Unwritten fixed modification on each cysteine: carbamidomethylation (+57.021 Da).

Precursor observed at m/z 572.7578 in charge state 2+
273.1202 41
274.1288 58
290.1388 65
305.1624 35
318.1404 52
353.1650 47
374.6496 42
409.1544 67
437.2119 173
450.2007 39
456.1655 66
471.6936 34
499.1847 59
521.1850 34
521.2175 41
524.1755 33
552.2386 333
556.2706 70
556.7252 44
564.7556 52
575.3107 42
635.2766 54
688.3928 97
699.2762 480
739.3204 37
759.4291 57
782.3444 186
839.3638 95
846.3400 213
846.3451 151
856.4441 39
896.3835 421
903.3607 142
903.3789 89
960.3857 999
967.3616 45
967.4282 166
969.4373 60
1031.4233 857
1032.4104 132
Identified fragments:
| m/z | ion |
|---|---|
| 960.3857 | y8 |
| 1031.4233 | y9 |
| 699.2762 | y5 |
| 896.3835 | y8-CH4SO |
| 552.2386 | y4 |
| 782.3444 | y6-CH4SO |
| 437.2119 | y3 |
| 967.4282 | y9-CH4SO |
| 846.3451 | y6 |
| 903.3607 | y7 |
| 839.3638 | y7-CH4SO |
| 409.1544 | int GGFM[Oxidation] |
| 635.2766 | y5-CH4SO |
| 273.1202 | y2-NH3 |
| 471.6936 | y8-H2O++ |
Matches:
- IAGGFM[Oxidation]DFDR | firm, 99%
Modified residues: oxidation on M6 | Backbone bonds with an ion: 7 of 9 | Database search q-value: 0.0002 | Source protein: Large ribosomal subunit protein uL1 (rplA, B8H0P3) | Location: 102-111 | Organism: Caulobacter vibrioides | Order taken from the database: F8-R10

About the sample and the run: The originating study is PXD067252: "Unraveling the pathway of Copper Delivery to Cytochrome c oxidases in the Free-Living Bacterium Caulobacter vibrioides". Sample organism: Caulobacter vibrioides NA1000. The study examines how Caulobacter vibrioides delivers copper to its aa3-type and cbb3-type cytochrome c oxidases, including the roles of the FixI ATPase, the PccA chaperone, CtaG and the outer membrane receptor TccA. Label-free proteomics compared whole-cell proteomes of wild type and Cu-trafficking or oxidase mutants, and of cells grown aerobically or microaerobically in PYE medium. Conditions of this sample: strain: NA1000; material: whole cells. Digestion protease: trypsin. The peptides were measured on timsTOF Pro.